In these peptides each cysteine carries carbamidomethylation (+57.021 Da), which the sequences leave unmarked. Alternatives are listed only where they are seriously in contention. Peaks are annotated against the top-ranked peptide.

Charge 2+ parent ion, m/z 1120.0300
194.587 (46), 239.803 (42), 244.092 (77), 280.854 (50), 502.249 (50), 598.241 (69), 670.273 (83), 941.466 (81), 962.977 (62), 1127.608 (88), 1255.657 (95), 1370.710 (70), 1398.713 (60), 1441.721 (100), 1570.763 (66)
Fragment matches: b3 = 244.092; b7 = 598.241; y19^2 = 962.977; y10 = 1127.608; y12 = 1255.657; y13 = 1370.710; y14 = 1441.721; y15 = 1570.763
Possible sequences: {"AGDAPGEAEADGAGLQLR[+0.9840]EASPR": "highly likely"}
Molecular formula: C91H147N29O37; Monoisotopic mass: 2238.0513 Da; Error: -2.6 ppm; Matched intensity: 60%; Cleavages seen: 8 of 22; Source protein: Monocarboxylate transporter 3 (SLC16A8, O95907); Position in protein: 213-235; Organism: Homo sapiens; Observed mass: 2238.045 Da

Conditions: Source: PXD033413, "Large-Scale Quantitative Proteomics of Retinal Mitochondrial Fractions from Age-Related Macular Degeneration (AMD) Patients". The sample derives from Homo sapiens. The sample: material: retinal pigment epithelium, organelle-enriched fraction; clinical group: no AMD (Minnesota Grading System stage 1). The proteins were cleaved with trypsin. The instrument was Orbitrap Fusion Lumos.